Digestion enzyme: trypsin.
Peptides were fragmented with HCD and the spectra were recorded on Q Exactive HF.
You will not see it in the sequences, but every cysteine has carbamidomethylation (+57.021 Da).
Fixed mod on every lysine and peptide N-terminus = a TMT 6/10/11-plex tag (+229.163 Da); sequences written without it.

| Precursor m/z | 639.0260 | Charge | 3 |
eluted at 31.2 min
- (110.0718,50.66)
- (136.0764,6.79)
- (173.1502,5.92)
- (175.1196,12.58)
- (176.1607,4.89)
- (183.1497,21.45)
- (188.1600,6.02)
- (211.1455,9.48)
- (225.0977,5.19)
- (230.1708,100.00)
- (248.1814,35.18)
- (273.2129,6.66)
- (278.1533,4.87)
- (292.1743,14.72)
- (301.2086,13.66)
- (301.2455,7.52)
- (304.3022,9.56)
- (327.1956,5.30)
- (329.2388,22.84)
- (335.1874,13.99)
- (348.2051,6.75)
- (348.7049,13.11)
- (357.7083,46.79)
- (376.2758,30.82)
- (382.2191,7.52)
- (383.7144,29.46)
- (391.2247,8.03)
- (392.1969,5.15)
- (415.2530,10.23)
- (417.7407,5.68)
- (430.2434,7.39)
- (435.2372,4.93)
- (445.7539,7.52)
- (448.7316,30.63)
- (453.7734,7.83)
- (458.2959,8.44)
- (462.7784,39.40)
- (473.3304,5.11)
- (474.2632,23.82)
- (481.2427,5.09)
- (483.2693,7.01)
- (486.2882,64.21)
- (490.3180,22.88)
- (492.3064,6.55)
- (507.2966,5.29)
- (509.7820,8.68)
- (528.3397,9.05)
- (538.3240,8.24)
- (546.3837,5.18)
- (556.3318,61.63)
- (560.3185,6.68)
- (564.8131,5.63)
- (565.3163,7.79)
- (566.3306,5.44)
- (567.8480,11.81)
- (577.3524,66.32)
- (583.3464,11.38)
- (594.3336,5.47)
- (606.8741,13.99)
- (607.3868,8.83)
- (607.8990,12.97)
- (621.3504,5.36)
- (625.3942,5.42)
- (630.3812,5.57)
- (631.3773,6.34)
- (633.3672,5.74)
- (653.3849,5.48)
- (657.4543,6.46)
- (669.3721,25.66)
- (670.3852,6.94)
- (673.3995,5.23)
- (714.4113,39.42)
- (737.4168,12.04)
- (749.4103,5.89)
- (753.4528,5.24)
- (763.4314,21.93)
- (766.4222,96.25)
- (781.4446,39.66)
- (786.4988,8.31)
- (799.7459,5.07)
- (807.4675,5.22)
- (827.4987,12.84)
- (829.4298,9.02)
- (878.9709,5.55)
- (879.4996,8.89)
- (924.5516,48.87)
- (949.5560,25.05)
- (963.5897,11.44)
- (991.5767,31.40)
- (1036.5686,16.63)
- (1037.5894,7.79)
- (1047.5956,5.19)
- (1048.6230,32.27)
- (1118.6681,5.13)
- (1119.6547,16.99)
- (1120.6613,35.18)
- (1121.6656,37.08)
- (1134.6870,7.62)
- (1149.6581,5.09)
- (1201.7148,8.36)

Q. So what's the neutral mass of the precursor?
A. 1914.056 Da; that is (m/z − 1.00728) times 3.

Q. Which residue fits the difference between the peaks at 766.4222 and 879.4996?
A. The residue mass of leucine or isoleucine (L/I) is 113.0841, which matches the gap of 113.0774.

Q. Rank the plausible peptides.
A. APSAPPGTGALPPAAPTGR, 99%

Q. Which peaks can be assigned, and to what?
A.
230.1708  whole tag
766.4222  y8
556.3318  b4
383.7144  y8++
669.3721  y7
1036.5686  b10
335.1874  y7++
301.2086  b1
175.1196  y1
528.3397  a4
879.4996  y9
538.3240  b4-H2O
430.2434  y4
483.2693  y5-H2O
273.2129  a1
653.3849  b5
625.3942  a5
807.4675  b7
1149.6581  b11
278.1533  y6-NH3++

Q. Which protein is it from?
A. Probable E3 ubiquitin-protein ligase IRF2BPL (Irf2bpl, Q5EIC4), residues 504 to 522; number of other genes with the same peptide: 1.